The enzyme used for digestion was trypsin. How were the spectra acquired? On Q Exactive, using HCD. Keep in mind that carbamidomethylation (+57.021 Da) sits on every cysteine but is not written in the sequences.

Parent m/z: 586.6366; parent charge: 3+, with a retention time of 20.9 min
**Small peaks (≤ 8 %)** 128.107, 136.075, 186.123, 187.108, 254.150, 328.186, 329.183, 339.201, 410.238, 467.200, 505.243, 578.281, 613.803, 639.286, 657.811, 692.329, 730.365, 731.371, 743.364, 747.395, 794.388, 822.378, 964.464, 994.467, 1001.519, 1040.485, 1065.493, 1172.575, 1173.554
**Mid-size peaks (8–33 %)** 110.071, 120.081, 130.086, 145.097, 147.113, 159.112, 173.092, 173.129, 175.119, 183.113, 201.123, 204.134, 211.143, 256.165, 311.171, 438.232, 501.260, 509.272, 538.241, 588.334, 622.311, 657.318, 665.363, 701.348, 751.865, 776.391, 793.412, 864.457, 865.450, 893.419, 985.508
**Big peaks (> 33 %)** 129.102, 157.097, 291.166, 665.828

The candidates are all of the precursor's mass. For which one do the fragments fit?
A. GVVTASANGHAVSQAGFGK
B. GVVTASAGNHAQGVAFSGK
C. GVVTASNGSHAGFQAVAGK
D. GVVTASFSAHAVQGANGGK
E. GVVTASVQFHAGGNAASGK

GVVTASAGNHAQGVAFSGK, option B. b and y ions matched: 13 for A, 17 for B, 10 for C, 8 for D and 9 for E.

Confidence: confident
Assigned peaks:
mz,ion
110.07,imm. H
120.08,imm. F
129.10,a2
130.09,y1-NH3
145.10,int TA-CO
147.11,y1
157.10,b2
173.09,int TA
173.13,int VT-CO
183.11,int VT-H2O
186.12,y2-H2O
187.11,y2-NH3
201.12,int VT
204.13,y2
256.17,b3
291.17,y3
339.20,b4-H2O
410.24,b5-H2O
438.23,y4
501.26,y10++
509.27,y5
578.28,y12-NH3++
613.80,y13-NH3++
622.31,y13++
657.32,y14-NH3++
665.36,y7
665.83,y14++
701.35,y15++
743.36,y16-NH3++
751.87,y16++
776.39,y8-NH3
793.41,y8
864.46,y9
1001.52,y10
1172.58,y12